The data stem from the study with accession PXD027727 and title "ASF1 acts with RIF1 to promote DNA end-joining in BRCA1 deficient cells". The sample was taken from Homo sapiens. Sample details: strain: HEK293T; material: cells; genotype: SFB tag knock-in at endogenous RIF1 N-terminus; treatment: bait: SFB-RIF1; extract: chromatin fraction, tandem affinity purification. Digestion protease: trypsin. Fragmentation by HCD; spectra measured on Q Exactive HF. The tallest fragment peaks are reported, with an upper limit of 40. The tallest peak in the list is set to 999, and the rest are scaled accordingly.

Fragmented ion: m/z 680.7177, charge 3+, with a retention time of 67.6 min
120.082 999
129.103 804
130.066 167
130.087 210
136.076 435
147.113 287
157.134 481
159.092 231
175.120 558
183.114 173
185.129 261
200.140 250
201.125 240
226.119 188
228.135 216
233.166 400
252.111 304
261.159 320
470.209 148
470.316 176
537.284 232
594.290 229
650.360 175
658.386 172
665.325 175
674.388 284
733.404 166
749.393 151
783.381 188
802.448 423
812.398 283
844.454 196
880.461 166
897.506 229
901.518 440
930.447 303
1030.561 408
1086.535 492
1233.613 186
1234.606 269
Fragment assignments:
| m/z | ion |
|---|---|
| 175.120 | y1 |
| 157.134 | a2 |
| 901.518 | y7 |
| 802.448 | y6 |
| 1030.561 | y8 |
| 674.388 | y5 |
| 185.129 | b2 |
| 200.140 | y3-NH3^2 |
| 897.506 | b8 |
Rank 1: ALLDKDLQIEVQEELKR (prob. 0.90)
Molecular formula: C89H154N24O30; Mass error: +2.4 ppm; Explained intensity: 28%; Backbone bonds with an ion: 7 of 16; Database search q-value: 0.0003; From protein: Nucleosome-remodeling factor subunit BPTF (BPTF, Q12830); Organism: Homo sapiens
Probable second peptide in the scan: NHTLALTETGSVFAFGENK/3 at m/z 679.34, with y1 147.113, b2 252.111, y2 261.159, b5 537.284, y5 594.290, y7 812.398, b8 880.461